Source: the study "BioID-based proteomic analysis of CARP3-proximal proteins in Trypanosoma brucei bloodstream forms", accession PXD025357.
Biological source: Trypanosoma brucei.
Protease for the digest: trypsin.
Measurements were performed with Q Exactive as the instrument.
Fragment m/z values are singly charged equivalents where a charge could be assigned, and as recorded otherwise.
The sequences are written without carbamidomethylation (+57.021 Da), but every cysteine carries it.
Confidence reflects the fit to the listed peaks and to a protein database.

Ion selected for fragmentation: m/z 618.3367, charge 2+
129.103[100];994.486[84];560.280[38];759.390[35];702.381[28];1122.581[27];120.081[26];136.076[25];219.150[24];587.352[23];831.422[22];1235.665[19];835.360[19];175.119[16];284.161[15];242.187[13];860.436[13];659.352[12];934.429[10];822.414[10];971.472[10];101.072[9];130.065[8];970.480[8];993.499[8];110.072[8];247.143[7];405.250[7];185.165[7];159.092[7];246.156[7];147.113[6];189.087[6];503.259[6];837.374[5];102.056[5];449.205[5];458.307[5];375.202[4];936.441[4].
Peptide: KYLEDVLAER (0.55); else KLYEDVLAER (0.40)
Neutral mass: 1234.659 Da
Ion assignments, assuming the first: immonium E (102.056); immonium Y (136.076); y1 (175.119); y3 (375.202); b3 (405.250); y5 (587.352); y6 (702.381); y7 (831.422); parent (1235.665)